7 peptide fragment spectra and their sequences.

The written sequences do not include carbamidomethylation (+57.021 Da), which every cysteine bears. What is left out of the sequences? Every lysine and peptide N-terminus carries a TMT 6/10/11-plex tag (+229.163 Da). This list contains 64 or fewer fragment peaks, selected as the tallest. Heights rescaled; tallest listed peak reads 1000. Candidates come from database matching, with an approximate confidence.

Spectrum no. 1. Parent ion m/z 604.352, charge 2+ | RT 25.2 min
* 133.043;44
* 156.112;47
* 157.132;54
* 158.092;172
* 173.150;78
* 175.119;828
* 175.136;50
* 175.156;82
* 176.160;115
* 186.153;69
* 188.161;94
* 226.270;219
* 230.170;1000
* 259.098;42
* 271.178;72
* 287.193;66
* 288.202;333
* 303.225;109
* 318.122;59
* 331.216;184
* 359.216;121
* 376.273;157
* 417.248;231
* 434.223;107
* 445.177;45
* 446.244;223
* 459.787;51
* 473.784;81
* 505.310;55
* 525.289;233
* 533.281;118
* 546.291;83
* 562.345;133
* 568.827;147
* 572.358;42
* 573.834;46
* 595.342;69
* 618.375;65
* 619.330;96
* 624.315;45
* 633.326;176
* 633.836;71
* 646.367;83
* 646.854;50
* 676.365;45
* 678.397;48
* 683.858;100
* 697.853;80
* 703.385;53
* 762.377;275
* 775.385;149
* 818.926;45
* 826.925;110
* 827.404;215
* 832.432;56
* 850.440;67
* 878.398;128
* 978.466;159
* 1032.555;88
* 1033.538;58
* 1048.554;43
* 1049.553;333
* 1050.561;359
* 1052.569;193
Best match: TDSIGEK
Conf.: 90%
Ions assigned:
* 133.043;44 "?"
* 156.112;47 "?"
* 157.132;54 "?"
* 158.092;172 "?"
* 173.150;78 "?"
* 175.119;828 "?"
* 175.136;50 "?"
* 175.156;82 "?"
* 176.160;115 "?"
* 186.153;69 "?"
* 188.161;94 "?"
* 226.270;219 "?"
* 230.170;1000 "whole tag"
* 259.098;42 "?"
* 271.178;72 "?"
* 287.193;66 "?"
* 288.202;333 "?"
* 303.225;109 "a1"
* 318.122;59 "?"
* 331.216;184 "b1"
* 359.216;121 "?"
* 376.273;157 "y1"
* 417.248;231 "?"
* 434.223;107 "?"
* 445.177;45 "?"
* 446.244;223 "b2"
* 459.787;51 "?"
* 473.784;81 "?"
* 505.310;55 "y2"
* 525.289;233 "?"
* 533.281;118 "b3"
* 546.291;83 "?"
* 562.345;133 "y3"
* 568.827;147 "?"
* 572.358;42 "?"
* 573.834;46 "?"
* 595.342;69 "parent-H2O^2"
* 618.375;65 "?"
* 619.330;96 "?"
* 624.315;45 "?"
* 633.326;176 "?"
* 633.836;71 "?"
* 646.367;83 "b4"
* 646.854;50 "?"
* 676.365;45 "?"
* 678.397;48 "?"
* 683.858;100 "?"
* 697.853;80 "?"
* 703.385;53 "b5"
* 762.377;275 "?"
* 775.385;149 "?"
* 818.926;45 "?"
* 826.925;110 "?"
* 827.404;215 "?"
* 832.432;56 "b6"
* 850.440;67 "?"
* 878.398;128 "?"
* 978.466;159 "?"
* 1032.555;88 "?"
* 1033.538;58 "?"
* 1048.554;43 "?"
* 1049.553;333 "?"
* 1050.561;359 "?"
* 1052.569;193 "?"

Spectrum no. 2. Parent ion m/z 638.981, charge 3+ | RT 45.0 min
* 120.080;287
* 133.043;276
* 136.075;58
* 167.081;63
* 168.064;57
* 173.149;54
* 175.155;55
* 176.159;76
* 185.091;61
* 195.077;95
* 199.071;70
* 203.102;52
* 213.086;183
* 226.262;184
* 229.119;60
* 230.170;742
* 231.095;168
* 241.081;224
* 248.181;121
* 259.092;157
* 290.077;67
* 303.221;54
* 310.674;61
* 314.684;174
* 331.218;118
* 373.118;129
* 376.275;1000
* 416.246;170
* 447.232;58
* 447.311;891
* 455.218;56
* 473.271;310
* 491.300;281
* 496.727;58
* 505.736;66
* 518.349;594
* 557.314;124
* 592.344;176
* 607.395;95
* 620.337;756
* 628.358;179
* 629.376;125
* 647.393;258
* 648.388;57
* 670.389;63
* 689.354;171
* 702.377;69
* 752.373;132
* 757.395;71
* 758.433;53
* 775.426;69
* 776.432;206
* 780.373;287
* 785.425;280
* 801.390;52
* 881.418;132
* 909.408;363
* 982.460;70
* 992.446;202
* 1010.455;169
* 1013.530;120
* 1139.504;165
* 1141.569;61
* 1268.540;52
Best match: WGFCETEEEAAK
Conf.: 99%
Ions assigned:
* 120.080;287 "imm. F"
* 133.043;276 "imm. C(cam)"
* 136.075;58 "?"
* 167.081;63 "?"
* 168.064;57 "?"
* 173.149;54 "?"
* 175.155;55 "?"
* 176.159;76 "?"
* 185.091;61 "?"
* 195.077;95 "?"
* 199.071;70 "?"
* 203.102;52 "ET-CO internal"
* 213.086;183 "ET-H2O internal"
* 226.262;184 "?"
* 229.119;60 "?"
* 230.170;742 "whole tag"
* 231.095;168 "ET internal"
* 241.081;224 "EE-H2O internal"
* 248.181;121 "?"
* 259.092;157 "EE internal"
* 290.077;67 "CE internal"
* 303.221;54 "?"
* 310.674;61 "?"
* 314.684;174 "?"
* 331.218;118 "?"
* 373.118;129 "?"
* 376.275;1000 "y1"
* 416.246;170 "b1"
* 447.232;58 "?"
* 447.311;891 "y2"
* 455.218;56 "?"
* 473.271;310 "b2"
* 491.300;281 "?"
* 496.727;58 "?"
* 505.736;66 "?"
* 518.349;594 "y3"
* 557.314;124 "?"
* 592.344;176 "a3"
* 607.395;95 "?"
* 620.337;756 "b3"
* 628.358;179 "?"
* 629.376;125 "y4-H2O"
* 647.393;258 "y4"
* 648.388;57 "?"
* 670.389;63 "?"
* 689.354;171 "?"
* 702.377;69 "?"
* 752.373;132 "a4"
* 757.395;71 "?"
* 758.433;53 "?"
* 775.426;69 "?"
* 776.432;206 "y5"
* 780.373;287 "b4"
* 785.425;280 "?"
* 801.390;52 "?"
* 881.418;132 "a5"
* 909.408;363 "b5"
* 982.460;70 "a6"
* 992.446;202 "b6-H2O"
* 1010.455;169 "b6"
* 1013.530;120 "?"
* 1139.504;165 "b7"
* 1141.569;61 "?"
* 1268.540;52 "b8"

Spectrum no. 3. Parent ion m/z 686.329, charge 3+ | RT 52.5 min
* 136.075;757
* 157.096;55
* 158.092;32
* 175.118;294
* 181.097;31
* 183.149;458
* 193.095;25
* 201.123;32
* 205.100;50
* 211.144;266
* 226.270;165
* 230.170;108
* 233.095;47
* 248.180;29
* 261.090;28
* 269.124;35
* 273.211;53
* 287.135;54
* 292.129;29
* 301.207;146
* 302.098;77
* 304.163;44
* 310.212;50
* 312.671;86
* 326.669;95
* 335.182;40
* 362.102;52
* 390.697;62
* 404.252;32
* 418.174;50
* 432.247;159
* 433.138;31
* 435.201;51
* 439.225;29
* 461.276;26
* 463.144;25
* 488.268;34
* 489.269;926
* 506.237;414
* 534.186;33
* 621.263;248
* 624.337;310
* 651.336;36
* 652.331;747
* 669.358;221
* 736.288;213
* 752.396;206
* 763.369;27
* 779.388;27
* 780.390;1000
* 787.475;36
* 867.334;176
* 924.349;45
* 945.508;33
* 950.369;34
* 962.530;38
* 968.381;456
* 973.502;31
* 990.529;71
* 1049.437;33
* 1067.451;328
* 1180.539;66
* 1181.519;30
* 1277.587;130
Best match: AMGYQPLVTMDDAMER
Conf.: 99%
Ions assigned:
* 136.075;757 "imm. Y"
* 157.096;55 "?"
* 158.092;32 "y1-NH3"
* 175.118;294 "y1"
* 181.097;31 "?"
* 183.149;458 "PL-CO internal"
* 193.095;25 "?"
* 201.123;32 "VT internal"
* 205.100;50 "TM-CO internal"
* 211.144;266 "PL internal"
* 226.270;165 "?"
* 230.170;108 "whole tag"
* 233.095;47 "TM internal"
* 248.180;29 "?"
* 261.090;28 "ME internal"
* 269.124;35 "?"
* 273.211;53 "a1"
* 287.135;54 "y2-NH3"
* 292.129;29 "YQ internal"
* 301.207;146 "b1"
* 302.098;77 "DDA internal"
* 304.163;44 "y2"
* 310.212;50 "PLV internal"
* 312.671;86 "?"
* 326.669;95 "?"
* 335.182;40 "?"
* 362.102;52 "MDD internal"
* 390.697;62 "?"
* 404.252;32 "a2"
* 418.174;50 "y3-NH3"
* 432.247;159 "b2"
* 433.138;31 "MDDA internal"
* 435.201;51 "y3"
* 439.225;29 "?"
* 461.276;26 "a3"
* 463.144;25 "?"
* 488.268;34 "?"
* 489.269;926 "b3"
* 506.237;414 "y4"
* 534.186;33 "?"
* 621.263;248 "y5"
* 624.337;310 "a4"
* 651.336;36 "?"
* 652.331;747 "b4"
* 669.358;221 "?"
* 736.288;213 "y6"
* 752.396;206 "a5"
* 763.369;27 "b5-NH3"
* 779.388;27 "?"
* 780.390;1000 "b5"
* 787.475;36 "?"
* 867.334;176 "y7"
* 924.349;45 "?"
* 945.508;33 "?"
* 950.369;34 "y8-H2O"
* 962.530;38 "a7"
* 968.381;456 "y8"
* 973.502;31 "b7-NH3"
* 990.529;71 "b7"
* 1049.437;33 "y9-H2O"
* 1067.451;328 "y9"
* 1180.539;66 "y10"
* 1181.519;30 "?"
* 1277.587;130 "y11"

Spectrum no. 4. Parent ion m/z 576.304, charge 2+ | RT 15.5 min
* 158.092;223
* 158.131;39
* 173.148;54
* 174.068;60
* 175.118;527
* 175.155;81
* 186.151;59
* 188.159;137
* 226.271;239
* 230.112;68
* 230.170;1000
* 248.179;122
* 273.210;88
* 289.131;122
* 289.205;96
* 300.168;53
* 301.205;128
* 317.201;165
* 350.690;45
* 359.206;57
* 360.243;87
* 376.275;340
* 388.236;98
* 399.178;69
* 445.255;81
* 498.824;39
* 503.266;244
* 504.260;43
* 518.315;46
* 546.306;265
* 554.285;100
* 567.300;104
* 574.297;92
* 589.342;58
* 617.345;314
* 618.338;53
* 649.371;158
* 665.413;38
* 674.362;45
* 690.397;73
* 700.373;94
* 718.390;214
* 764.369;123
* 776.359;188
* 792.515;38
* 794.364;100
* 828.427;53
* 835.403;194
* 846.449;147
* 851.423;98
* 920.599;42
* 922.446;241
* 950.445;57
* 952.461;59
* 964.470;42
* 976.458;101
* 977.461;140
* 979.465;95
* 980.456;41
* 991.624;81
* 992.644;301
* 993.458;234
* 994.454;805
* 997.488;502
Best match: SAGTATQMR
Conf.: 99%
Ions assigned:
* 158.092;223 "y1-NH3"
* 158.131;39 "?"
* 173.148;54 "?"
* 174.068;60 "?"
* 175.118;527 "y1"
* 175.155;81 "?"
* 186.151;59 "?"
* 188.159;137 "?"
* 226.271;239 "?"
* 230.112;68 "AGT internal"
* 230.170;1000 "whole tag"
* 248.179;122 "?"
* 273.210;88 "?"
* 289.131;122 "y2-NH3"
* 289.205;96 "a1"
* 300.168;53 "?"
* 301.205;128 "?"
* 317.201;165 "b1"
* 350.690;45 "?"
* 359.206;57 "?"
* 360.243;87 "a2"
* 376.275;340 "?"
* 388.236;98 "b2"
* 399.178;69 "?"
* 445.255;81 "b3"
* 498.824;39 "?"
* 503.266;244 "?"
* 504.260;43 "?"
* 518.315;46 "a4"
* 546.306;265 "b4"
* 554.285;100 "?"
* 567.300;104 "parent-H2O^2"
* 574.297;92 "?"
* 589.342;58 "?"
* 617.345;314 "b5"
* 618.338;53 "?"
* 649.371;158 "?"
* 665.413;38 "?"
* 674.362;45 "?"
* 690.397;73 "a6"
* 700.373;94 "b6-H2O"
* 718.390;214 "b6"
* 764.369;123 "y7"
* 776.359;188 "?"
* 792.515;38 "?"
* 794.364;100 "?"
* 828.427;53 "?"
* 835.403;194 "y8"
* 846.449;147 "b7"
* 851.423;98 "?"
* 920.599;42 "?"
* 922.446;241 "?"
* 950.445;57 "?"
* 952.461;59 "?"
* 964.470;42 "?"
* 976.458;101 "?"
* 977.461;140 "?"
* 979.465;95 "?"
* 980.456;41 "?"
* 991.624;81 "?"
* 992.644;301 "?"
* 993.458;234 "?"
* 994.454;805 "?"
* 997.488;502 "?"

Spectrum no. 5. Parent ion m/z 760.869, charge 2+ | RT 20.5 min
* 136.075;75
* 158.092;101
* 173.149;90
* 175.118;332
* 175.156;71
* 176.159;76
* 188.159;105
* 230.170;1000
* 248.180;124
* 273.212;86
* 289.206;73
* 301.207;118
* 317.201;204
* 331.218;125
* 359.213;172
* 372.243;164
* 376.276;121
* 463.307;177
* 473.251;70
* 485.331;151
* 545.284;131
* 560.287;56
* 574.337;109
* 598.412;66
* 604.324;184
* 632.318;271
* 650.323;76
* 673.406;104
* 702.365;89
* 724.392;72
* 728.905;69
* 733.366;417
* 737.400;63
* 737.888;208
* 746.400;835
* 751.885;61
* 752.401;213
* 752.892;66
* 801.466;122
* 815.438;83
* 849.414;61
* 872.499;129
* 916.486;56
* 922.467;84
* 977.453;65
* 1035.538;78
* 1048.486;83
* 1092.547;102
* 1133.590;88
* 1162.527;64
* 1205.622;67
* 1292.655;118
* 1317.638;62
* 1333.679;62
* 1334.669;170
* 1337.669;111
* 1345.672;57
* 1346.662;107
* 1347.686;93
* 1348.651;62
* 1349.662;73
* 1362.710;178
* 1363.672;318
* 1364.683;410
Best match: ENSLCGSAPNSR
Conf.: 90%
Ions assigned:
* 136.075;75 "?"
* 158.092;101 "y1-NH3"
* 173.149;90 "?"
* 175.118;332 "y1"
* 175.156;71 "?"
* 176.159;76 "?"
* 188.159;105 "?"
* 230.170;1000 "whole tag"
* 248.180;124 "?"
* 273.212;86 "?"
* 289.206;73 "?"
* 301.207;118 "?"
* 317.201;204 "?"
* 331.218;125 "a1"
* 359.213;172 "b1"
* 372.243;164 "?"
* 376.276;121 "?"
* 463.307;177 "?"
* 473.251;70 "b2"
* 485.331;151 "?"
* 545.284;131 "?"
* 560.287;56 "b3"
* 574.337;109 "?"
* 598.412;66 "?"
* 604.324;184 "?"
* 632.318;271 "?"
* 650.323;76 "?"
* 673.406;104 "?"
* 702.365;89 "?"
* 724.392;72 "?"
* 728.905;69 "?"
* 733.366;417 "?"
* 737.400;63 "?"
* 737.888;208 "?"
* 746.400;835 "?"
* 751.885;61 "?"
* 752.401;213 "?"
* 752.892;66 "?"
* 801.466;122 "?"
* 815.438;83 "?"
* 849.414;61 "?"
* 872.499;129 "?"
* 916.486;56 "?"
* 922.467;84 "?"
* 977.453;65 "b7"
* 1035.538;78 "?"
* 1048.486;83 "b8"
* 1092.547;102 "?"
* 1133.590;88 "?"
* 1162.527;64 "y11"
* 1205.622;67 "?"
* 1292.655;118 "?"
* 1317.638;62 "?"
* 1333.679;62 "?"
* 1334.669;170 "?"
* 1337.669;111 "?"
* 1345.672;57 "?"
* 1346.662;107 "?"
* 1347.686;93 "?"
* 1348.651;62 "?"
* 1349.662;73 "?"
* 1362.710;178 "?"
* 1363.672;318 "?"
* 1364.683;410 "?"

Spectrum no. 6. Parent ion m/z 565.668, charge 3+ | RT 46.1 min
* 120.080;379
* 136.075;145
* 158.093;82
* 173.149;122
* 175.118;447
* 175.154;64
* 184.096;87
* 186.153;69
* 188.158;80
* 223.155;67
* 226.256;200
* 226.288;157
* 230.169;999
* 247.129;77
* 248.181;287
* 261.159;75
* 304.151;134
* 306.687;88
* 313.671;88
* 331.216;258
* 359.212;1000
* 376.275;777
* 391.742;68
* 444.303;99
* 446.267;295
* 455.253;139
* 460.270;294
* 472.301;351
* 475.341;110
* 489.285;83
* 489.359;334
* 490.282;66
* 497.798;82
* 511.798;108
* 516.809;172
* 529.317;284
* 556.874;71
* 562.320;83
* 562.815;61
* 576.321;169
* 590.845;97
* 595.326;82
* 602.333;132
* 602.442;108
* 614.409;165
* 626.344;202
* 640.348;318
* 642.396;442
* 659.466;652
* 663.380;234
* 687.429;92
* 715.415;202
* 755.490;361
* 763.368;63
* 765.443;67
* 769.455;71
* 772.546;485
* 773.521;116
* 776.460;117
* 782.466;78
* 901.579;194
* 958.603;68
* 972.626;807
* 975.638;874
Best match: RPEIGHIFLLDR
Conf.: 90%
Ions assigned:
* 120.080;379 "imm. F"
* 136.075;145 "?"
* 158.093;82 "y1-NH3"
* 173.149;122 "?"
* 175.118;447 "y1"
* 175.154;64 "?"
* 184.096;87 "?"
* 186.153;69 "?"
* 188.158;80 "?"
* 223.155;67 "?"
* 226.256;200 "?"
* 226.288;157 "?"
* 230.169;999 "whole tag"
* 247.129;77 "?"
* 248.181;287 "?"
* 261.159;75 "?"
* 304.151;134 "?"
* 306.687;88 "b3^2"
* 313.671;88 "?"
* 331.216;258 "?"
* 359.212;1000 "?"
* 376.275;777 "?"
* 391.742;68 "b5^2"
* 444.303;99 "?"
* 446.267;295 "?"
* 455.253;139 "?"
* 460.270;294 "b6^2"
* 472.301;351 "?"
* 475.341;110 "?"
* 489.285;83 "?"
* 489.359;334 "?"
* 490.282;66 "?"
* 497.798;82 "?"
* 511.798;108 "?"
* 516.809;172 "b7^2"
* 529.317;284 "?"
* 556.874;71 "?"
* 562.320;83 "?"
* 562.815;61 "?"
* 576.321;169 "?"
* 590.845;97 "?"
* 595.326;82 "?"
* 602.333;132 "?"
* 602.442;108 "?"
* 614.409;165 "?"
* 626.344;202 "?"
* 640.348;318 "?"
* 642.396;442 "?"
* 659.466;652 "?"
* 663.380;234 "y5"
* 687.429;92 "?"
* 715.415;202 "?"
* 755.490;361 "?"
* 763.368;63 "?"
* 765.443;67 "b5-NH3"
* 769.455;71 "?"
* 772.546;485 "?"
* 773.521;116 "?"
* 776.460;117 "y6"
* 782.466;78 "b5"
* 901.579;194 "?"
* 958.603;68 "?"
* 972.626;807 "?"
* 975.638;874 "?"

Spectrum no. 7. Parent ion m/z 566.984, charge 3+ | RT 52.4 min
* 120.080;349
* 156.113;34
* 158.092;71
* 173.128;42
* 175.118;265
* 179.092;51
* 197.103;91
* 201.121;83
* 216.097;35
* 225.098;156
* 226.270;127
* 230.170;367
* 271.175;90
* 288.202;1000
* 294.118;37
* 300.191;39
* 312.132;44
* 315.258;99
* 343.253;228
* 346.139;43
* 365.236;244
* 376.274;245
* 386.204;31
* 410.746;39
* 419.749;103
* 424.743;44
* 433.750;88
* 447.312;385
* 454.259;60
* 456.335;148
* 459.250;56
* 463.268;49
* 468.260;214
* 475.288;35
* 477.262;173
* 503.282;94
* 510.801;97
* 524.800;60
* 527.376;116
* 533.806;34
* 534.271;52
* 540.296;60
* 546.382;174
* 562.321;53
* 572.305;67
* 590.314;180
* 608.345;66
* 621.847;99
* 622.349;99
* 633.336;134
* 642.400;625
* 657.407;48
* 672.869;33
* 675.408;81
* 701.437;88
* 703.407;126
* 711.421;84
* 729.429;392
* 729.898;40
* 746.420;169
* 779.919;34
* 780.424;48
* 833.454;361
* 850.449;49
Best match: LLADSHSLVMDLR
Conf.: 99%
Ions assigned:
* 120.080;349 "?"
* 156.113;34 "?"
* 158.092;71 "y1-NH3"
* 173.128;42 "SL-CO internal"
* 175.118;265 "y1"
* 179.092;51 "?"
* 197.103;91 "SH-CO internal"
* 201.121;83 "SL internal"
* 216.097;35 "?"
* 225.098;156 "SH internal"
* 226.270;127 "?"
* 230.170;367 "whole tag"
* 271.175;90 "y2-NH3"
* 288.202;1000 "y2"
* 294.118;37 "SHS-H2O internal"
* 300.191;39 "SLV internal"
* 312.132;44 "SHS internal"
* 315.258;99 "a1"
* 343.253;228 "b1"
* 346.139;43 "VMD internal"
* 365.236;244 "?"
* 376.274;245 "?"
* 386.204;31 "y3-NH3"
* 410.746;39 "?"
* 419.749;103 "?"
* 424.743;44 "b6-H2O^2"
* 433.750;88 "b6^2"
* 447.312;385 "?"
* 454.259;60 "?"
* 456.335;148 "b2"
* 459.250;56 "?"
* 463.268;49 "?"
* 468.260;214 "b7-H2O^2"
* 475.288;35 "?"
* 477.262;173 "b7^2"
* 503.282;94 "?"
* 510.801;97 "?"
* 524.800;60 "b8-H2O^2"
* 527.376;116 "b3"
* 533.806;34 "b8^2"
* 534.271;52 "y4"
* 540.296;60 "?"
* 546.382;174 "?"
* 562.321;53 "?"
* 572.305;67 "?"
* 590.314;180 "?"
* 608.345;66 "?"
* 621.847;99 "?"
* 622.349;99 "?"
* 633.336;134 "y5"
* 642.400;625 "b4"
* 657.407;48 "?"
* 672.869;33 "?"
* 675.408;81 "?"
* 701.437;88 "a5"
* 703.407;126 "?"
* 711.421;84 "b5-H2O"
* 729.429;392 "b5"
* 729.898;40 "?"
* 746.420;169 "y6"
* 779.919;34 "?"
* 780.424;48 "?"
* 833.454;361 "y7"
* 850.449;49 "?"

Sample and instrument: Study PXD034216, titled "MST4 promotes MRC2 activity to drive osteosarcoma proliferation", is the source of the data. The biological material was derived from Homo sapiens. The study examines how the kinase MST4 drives osteosarcoma cell proliferation. SaOS-2 osteosarcoma cells overexpressing MST4 were compared with empty-vector control cells (three dish replicates each) by TMT-labelled quantitative proteomics, with follow-up PRM validation and siRNA knockdown of candidate proteins. The sample: strain: SaOS-2; material: osteosarcoma cells; tmt mix: MST4 overexpression and empty vector control, three replicates each. Protease for the digest: trypsin. Mass spectrometer: Orbitrap Fusion. Fragmentation method: HCD.